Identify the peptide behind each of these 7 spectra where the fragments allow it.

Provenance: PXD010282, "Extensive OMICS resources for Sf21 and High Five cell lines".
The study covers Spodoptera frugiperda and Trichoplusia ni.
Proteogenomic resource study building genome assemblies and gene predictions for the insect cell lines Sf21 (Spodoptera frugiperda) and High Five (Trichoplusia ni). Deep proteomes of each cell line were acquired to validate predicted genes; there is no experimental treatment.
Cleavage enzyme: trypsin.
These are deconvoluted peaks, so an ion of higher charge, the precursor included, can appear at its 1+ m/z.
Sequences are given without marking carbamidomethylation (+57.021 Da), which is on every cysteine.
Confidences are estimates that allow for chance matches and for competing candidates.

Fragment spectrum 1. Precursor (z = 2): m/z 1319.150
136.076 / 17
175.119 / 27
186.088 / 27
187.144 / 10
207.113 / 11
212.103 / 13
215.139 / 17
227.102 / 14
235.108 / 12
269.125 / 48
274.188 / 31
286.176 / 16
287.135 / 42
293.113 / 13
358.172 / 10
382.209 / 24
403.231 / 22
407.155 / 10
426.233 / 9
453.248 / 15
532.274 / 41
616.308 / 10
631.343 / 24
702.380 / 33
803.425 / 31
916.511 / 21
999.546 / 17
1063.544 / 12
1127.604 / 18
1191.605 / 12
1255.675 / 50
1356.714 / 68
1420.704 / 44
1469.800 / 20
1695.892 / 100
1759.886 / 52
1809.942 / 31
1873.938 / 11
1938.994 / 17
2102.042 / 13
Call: GQTIAYENPEITQQM(ox)LTAVEEVR selected as M+1, 99%
Ions assigned:
* 175.119 = y1
* 274.188 = y2
* 403.231 = y3
* 532.274 = y4
* 631.343 = y5
* 702.380 = y6
* 803.425 = y7
* 916.511 = y8
* 1063.544 = y9
* 1191.605 = y10
* 1420.704 = y12
* 1759.886 = y15
* 1873.938 = y16
* 186.088 = b2
* 287.135 = b3
* 999.546 = y9-CH4SO
* 1127.604 = y10-CH4SO
* 1356.714 = y12-CH4SO
* 1469.800 = y13-CH4SO
* 1695.892 = y15-CH4SO
* 1809.942 = y16-CH4SO
* 2102.042 = y18-CH4SO
* 269.125 = b3-H2O
* 382.209 = b4-H2O
* 453.248 = b5-H2O
* 616.308 = b6-H2O
* 187.144 = int TI-CO
* 207.113 = int AY-CO
* 212.103 = int NP
* 215.139 = int TI
* 227.102 = int PE
* 235.108 = int AY
* 286.176 = int TIA
* 293.113 = int YE
* 358.172 = int TQQ
* 407.155 = int YEN
* 136.076 = imm(Y)

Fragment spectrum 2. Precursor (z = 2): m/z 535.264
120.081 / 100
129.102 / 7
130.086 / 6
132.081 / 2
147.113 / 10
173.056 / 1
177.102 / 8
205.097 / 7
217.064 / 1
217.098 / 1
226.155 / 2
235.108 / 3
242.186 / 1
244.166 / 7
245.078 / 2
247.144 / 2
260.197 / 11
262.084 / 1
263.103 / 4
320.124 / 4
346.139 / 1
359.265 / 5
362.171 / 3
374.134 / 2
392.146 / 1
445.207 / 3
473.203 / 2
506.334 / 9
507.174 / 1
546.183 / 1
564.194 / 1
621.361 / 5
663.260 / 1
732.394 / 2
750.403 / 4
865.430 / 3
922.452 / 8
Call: FGDEN(deam)FVLK, 99%
Ions assigned:
* 147.113 = y1
* 260.197 = y2
* 359.265 = y3
* 506.334 = y4
* 621.361 = y5
* 750.403 = y6
* 865.430 = y7
* 922.452 = y8
* 205.097 = b2
* 320.124 = b3
* 564.194 = b5
* 129.102 = y1-H2O
* 130.086 = y1-NH3
* 242.186 = y2-H2O
* 732.394 = y6-H2O
* 546.183 = b5-H2O
* 177.102 = a2
* 173.056 = int GD
* 235.108 = int N(deam)F-CO
* 245.078 = int DE
* 247.144 = int FV
* 263.103 = int N(deam)F
* 362.171 = int N(deam)FV
* 374.134 = int EN(deam)F-H2O
* 392.146 = int EN(deam)F
* 507.174 = int DEN(deam)F
* 120.081 = imm(F)

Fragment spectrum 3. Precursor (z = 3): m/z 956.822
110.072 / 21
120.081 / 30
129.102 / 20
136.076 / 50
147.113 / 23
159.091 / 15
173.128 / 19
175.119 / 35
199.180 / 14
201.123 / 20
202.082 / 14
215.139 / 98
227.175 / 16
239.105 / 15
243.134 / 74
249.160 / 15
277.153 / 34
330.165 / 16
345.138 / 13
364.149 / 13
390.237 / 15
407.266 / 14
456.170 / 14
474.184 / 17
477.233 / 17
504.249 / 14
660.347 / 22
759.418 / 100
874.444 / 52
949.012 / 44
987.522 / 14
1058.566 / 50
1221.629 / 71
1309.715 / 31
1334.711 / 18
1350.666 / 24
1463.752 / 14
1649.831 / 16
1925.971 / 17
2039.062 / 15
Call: IEEGDTAILYLSNNLYAIDVRPEMK selected as M+1, 99%
Ions assigned:
* 147.113 = y1
* 504.249 = y4
* 660.347 = y5
* 759.418 = y6
* 874.444 = y7
* 987.522 = y8
* 1058.566 = y9
* 1221.629 = y10
* 1334.711 = y11
* 1649.831 = y14
* 1925.971 = y16
* 2039.062 = y17
* 243.134 = b2
* 129.102 = y1-H2O
* 215.139 = a2
* 173.128 = int LS-CO
* 199.180 = int IL-CO
* 201.123 = int LS
* 202.082 = int SN
* 227.175 = int IL
* 249.160 = int LY-CO
* 277.153 = int LY
* 345.138 = int GDTA
* 390.237 = int ILY
* 136.076 = imm(Y)

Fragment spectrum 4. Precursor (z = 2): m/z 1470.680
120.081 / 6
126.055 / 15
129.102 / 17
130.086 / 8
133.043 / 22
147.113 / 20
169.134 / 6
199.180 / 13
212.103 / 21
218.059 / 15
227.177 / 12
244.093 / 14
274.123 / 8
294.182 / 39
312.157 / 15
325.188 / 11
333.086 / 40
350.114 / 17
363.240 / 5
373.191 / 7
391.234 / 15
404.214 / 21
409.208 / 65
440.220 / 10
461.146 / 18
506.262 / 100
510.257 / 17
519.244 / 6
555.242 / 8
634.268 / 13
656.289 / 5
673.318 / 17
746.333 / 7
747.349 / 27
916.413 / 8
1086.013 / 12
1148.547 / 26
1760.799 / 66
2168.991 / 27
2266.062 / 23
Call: VLCGDQPPPVDPEYVQEVNEYTDFK selected as M+2, 90%
Ions assigned:
* 147.113 = y1
* 294.182 = y2
* 409.208 = y3
* 510.257 = y4
* 673.318 = y5
* 916.413 = y7
* 1760.799 = y14
* 2168.991 = y18
* 373.191 = b3
* 2266.062 = b20
* 129.102 = y1-H2O
* 130.086 = y1-NH3
* 656.289 = y5-NH3
* 312.157 = int PVD
* 333.086 = int CGD
* 391.234 = int PPPV
* 461.146 = int CGDQ
* 506.262 = int PPPVD
* 746.333 = int PEYVQE
* 120.081 = imm(F)
* 133.043 = imm(C(cam))

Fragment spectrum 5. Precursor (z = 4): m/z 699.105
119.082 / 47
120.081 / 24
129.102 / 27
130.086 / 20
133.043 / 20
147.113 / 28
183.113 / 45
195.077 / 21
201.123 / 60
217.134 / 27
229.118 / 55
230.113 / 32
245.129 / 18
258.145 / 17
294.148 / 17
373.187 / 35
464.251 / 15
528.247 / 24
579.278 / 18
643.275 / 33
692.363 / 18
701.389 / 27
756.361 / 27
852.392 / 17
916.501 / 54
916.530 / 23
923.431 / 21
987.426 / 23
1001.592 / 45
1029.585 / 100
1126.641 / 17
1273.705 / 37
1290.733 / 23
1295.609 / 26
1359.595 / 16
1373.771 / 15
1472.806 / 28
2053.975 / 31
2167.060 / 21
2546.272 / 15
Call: TQQAVVISLYEEPIQPQQAASVVEK with a calcium ion in place of two protons (+37.947 Da) (unlocalised), 40%
Ions assigned:
* 147.113 = y1
* 2053.975 = y18
* 2167.060 = y19
* 230.113 = b2
* 129.102 = y1-H2O
* 130.086 = y1-NH3
* 258.145 = y2-H2O
* 2546.272 = y23-H2O

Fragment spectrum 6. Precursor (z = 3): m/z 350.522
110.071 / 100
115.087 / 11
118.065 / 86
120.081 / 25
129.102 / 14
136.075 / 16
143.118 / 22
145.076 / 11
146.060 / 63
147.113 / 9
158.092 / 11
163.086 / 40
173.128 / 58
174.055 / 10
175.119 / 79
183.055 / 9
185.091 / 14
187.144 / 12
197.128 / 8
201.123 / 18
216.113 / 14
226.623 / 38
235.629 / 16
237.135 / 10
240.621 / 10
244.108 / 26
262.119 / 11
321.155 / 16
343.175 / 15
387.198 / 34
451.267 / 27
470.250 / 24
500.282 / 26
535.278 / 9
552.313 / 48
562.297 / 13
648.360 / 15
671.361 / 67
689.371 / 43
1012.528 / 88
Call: W(kyn)AVHTLYR, 90%
Ions assigned:
* 175.119 = y1
* 451.267 = y3
* 552.313 = y4
* 689.371 = y5
* 262.119 = b2
* 158.092 = y1-NH3
* 321.155 = y2-NH3
* 671.361 = y5-H2O
* 244.108 = b2-H2O
* 343.175 = b3-H2O
* 240.621 = b4-H2O++
* 163.086 = a1
* 237.135 = int VH
* 110.071 = imm(H)
* 136.075 = imm(Y)

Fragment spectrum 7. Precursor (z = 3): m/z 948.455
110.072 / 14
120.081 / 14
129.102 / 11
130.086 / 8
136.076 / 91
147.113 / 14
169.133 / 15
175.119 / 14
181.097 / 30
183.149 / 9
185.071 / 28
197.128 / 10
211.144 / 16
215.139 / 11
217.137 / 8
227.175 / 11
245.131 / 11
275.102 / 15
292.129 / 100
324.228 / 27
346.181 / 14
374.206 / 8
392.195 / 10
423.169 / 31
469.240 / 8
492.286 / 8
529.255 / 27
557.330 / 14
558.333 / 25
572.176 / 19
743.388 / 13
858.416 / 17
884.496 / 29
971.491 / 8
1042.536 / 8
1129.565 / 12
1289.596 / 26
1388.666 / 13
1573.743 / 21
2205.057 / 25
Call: YQMLTPVGSGAYGQVCSAIDTLHNMK selected as M+2, 99%
Ions assigned:
* 147.113 = y1
* 392.195 = y3
* 529.255 = y4
* 743.388 = y6
* 858.416 = y7
* 971.491 = y8
* 1042.536 = y9
* 1129.565 = y10
* 1289.596 = y11
* 1388.666 = y12
* 1573.743 = y14
* 2205.057 = y21
* 292.129 = b2
* 423.169 = b3
* 129.102 = y1-H2O
* 130.086 = y1-NH3
* 275.102 = b2-NH3
* 169.133 = int PV-CO
* 197.128 = int PV
* 215.139 = int LT
* 217.137 = int ML-CO
* 245.131 = int ML
* 346.181 = int MLT
* 469.240 = int PVGSGA
* 110.072 = imm(H)
* 136.076 = imm(Y)